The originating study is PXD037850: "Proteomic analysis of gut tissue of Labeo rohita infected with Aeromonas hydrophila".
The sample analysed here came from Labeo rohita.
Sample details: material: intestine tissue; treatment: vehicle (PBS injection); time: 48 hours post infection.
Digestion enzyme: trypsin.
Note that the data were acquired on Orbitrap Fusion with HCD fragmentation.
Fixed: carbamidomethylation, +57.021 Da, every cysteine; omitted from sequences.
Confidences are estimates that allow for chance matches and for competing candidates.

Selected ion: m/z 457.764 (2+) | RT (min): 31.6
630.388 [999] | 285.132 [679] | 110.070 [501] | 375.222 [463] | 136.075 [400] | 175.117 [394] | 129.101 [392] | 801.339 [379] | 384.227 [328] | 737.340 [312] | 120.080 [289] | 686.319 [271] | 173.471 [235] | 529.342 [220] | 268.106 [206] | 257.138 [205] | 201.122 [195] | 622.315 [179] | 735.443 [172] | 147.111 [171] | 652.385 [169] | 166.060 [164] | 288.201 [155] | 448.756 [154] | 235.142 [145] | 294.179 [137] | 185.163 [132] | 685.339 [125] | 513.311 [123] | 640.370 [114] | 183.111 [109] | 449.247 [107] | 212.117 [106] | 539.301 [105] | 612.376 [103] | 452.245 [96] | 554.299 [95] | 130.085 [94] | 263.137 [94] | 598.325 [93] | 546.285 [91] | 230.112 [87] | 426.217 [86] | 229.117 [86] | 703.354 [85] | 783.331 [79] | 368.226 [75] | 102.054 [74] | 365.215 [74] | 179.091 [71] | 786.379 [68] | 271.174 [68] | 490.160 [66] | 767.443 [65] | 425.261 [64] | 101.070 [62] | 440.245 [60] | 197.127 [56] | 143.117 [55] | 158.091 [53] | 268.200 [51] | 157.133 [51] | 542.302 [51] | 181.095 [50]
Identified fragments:
* 101.07 = Imm-Q
* 110.07 = Imm-H
* 120.08 = Imm-F
* 158.09 = y1-17
* 175.12 = y1
* 230.11 = internal TQ
* 257.14 = a2
* 271.17 = y2-17
* 285.13 = b2
* 288.20 = y2
* 375.22 = y6-18^2+
* 384.23 = y6^2+
* 448.76 = precursor-18^2+
* 449.25 = precursor-17^2+
* 529.34 = y4
* 612.38 = y5-18
* 630.39 = y5
* 767.44 = y6
First choice: FHTQILR (confident)
Molecular formula: C42H67N13O10; Species: Labeo rohita; Residues the ladder does not order: Q4-I5